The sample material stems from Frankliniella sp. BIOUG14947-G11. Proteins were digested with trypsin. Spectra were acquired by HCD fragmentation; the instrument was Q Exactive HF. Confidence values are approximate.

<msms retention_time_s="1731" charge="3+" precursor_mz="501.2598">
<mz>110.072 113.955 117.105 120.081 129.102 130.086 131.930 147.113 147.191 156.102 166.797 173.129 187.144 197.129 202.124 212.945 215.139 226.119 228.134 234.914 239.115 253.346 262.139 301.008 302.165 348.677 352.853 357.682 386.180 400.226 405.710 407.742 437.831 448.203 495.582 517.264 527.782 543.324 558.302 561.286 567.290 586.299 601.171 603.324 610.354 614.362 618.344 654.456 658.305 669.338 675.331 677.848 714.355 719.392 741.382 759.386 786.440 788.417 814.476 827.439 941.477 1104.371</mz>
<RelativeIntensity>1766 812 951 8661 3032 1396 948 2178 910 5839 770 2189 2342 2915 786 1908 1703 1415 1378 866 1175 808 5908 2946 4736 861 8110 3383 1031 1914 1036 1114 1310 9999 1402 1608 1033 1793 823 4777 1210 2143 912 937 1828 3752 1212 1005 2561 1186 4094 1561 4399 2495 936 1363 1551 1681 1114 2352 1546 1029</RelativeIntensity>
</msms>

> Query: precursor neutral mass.
The expression (m/z − 1.00728) × 3 evaluates to 1500.758 Da.

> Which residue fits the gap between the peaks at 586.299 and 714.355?
A gap of 128.056 fits glutamine (Q), residue mass 128.059.

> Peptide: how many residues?
Peptide length = 12 residues.

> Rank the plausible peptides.
FTHK(lac)QLNLGEDK (good, 90%)

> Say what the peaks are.
y1 147.113 | y2 262.139 | y4 448.203 | y5 561.286 | y6 675.331 | y7 788.417 | y11 2+ 677.848 | b3 386.180 | b4 586.299 | b5 714.355 | b5 2+ 357.682 | b6 827.439 | b7 941.477 | b8 2+ 527.782 | y1-H2O 129.102 | y1-NH3 130.086 | y6-NH3 658.305 | b5-H2O 2+ 348.677 | b6-NH3 2+ 405.710 | a4 558.302 | precursor-NH3 3+ 495.582 | int LN 228.134 | int TH 239.115 | int THK(lac)Q 567.290 | imm. H 110.072 | imm. F 120.081

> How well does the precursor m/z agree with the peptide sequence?
Against the calculated m/z of 501.2597, the error is +0.2 ppm.

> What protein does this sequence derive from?
Apolipophorins (LOC113210405, A0A9C6UD72, Frankliniella occidentalis), residues 2048 to 2059.

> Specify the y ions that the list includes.
y1, y2, y4, y5, y6, y7 and y11.